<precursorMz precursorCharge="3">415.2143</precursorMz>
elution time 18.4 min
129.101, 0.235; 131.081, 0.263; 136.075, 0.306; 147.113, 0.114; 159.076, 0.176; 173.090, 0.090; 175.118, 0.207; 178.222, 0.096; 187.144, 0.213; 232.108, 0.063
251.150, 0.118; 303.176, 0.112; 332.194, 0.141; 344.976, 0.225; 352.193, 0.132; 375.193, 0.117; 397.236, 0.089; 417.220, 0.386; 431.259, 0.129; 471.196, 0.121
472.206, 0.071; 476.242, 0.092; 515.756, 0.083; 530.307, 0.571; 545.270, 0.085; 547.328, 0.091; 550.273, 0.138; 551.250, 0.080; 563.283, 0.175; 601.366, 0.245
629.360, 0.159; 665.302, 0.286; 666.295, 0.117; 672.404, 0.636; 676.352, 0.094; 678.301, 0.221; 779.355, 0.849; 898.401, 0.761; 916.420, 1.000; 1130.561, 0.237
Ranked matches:
1. ITLHTDSTAER - 0.99
Mods: none
Share of listed intensity explained: 45%
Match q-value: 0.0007
Protein match: GCS light chain (Gclm, Q9VCW6)
Position in protein: 39-49
Species: Drosophila melanogaster
Measured neutral mass: 1242.621 Da
Assigned peaks:
173.090 → int(TA)
175.118 → y1+
187.144 → a2+
251.150 → int(LH)
375.193 → y3+
476.242 → y4+
545.270 → y5-H2O+
563.283 → y5+
678.301 → y6+
779.355 → y7+
898.401 → y8-H2O+
916.420 → y8+
1130.561 → y10+

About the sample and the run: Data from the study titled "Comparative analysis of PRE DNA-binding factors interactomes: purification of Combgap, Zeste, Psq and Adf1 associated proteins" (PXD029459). In terms of species, the sample is from Drosophila melanogaster. Conditions of this sample: strain: S2 cells; material: nuclear extract; extract: immunoprecipitation eluate. Peptides were generated by digestion with trypsin. The mass spectrometer was Orbitrap Fusion Lumos.